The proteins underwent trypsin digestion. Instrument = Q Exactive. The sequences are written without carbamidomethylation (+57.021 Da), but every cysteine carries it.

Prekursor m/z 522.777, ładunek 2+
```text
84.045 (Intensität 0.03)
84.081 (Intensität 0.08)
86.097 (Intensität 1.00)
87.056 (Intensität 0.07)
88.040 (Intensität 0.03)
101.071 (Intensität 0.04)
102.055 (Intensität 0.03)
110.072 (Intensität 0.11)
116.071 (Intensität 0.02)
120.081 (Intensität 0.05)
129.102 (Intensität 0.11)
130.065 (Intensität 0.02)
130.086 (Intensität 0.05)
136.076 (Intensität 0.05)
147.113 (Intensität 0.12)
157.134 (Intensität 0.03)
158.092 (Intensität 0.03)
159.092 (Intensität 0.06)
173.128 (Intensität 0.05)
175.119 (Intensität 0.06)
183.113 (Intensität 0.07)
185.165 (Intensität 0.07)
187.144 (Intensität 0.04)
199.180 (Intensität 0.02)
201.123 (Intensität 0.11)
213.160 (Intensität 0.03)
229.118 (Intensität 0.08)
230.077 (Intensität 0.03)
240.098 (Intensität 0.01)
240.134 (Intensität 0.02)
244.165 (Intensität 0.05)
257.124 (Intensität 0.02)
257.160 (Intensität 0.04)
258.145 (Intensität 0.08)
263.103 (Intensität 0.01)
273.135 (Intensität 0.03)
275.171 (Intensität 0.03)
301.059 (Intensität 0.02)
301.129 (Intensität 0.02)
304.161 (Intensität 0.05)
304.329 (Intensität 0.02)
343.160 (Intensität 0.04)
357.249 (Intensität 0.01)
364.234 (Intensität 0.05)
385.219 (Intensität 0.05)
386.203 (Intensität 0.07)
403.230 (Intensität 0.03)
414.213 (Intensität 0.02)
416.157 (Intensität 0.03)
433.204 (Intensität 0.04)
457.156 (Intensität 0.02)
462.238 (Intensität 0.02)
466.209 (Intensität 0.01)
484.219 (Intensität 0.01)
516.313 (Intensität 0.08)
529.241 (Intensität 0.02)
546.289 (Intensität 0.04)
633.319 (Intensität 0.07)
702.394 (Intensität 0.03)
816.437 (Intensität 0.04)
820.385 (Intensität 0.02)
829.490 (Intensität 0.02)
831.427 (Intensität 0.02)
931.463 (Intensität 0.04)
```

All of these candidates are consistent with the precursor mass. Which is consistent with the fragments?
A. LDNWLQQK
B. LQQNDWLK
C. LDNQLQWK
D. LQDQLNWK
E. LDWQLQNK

Option A.

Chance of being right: 0.99
Peak identities:
imm. Q-17 84.045
imm. K-17 84.081
imm. L/I 86.097
imm. N 87.056
imm. D 88.040
imm. Q 101.071
y1-18 129.102
y1-17 130.086
y1 147.113
imm. W 159.092
a2 201.123
b2 229.118
internal-DN 230.077
internal-QQ 257.124
y2-18 257.160
y2-17 258.145
internal-NW-28 273.135
y2 275.171
internal-NW 301.129
b3 343.160
y3-18 385.219
y3-17 386.203
y3 403.230
internal-NWL 414.213
internal-DNW 416.157
y4 516.313
b4 529.241
y5 702.394
y6 816.437
y7 931.463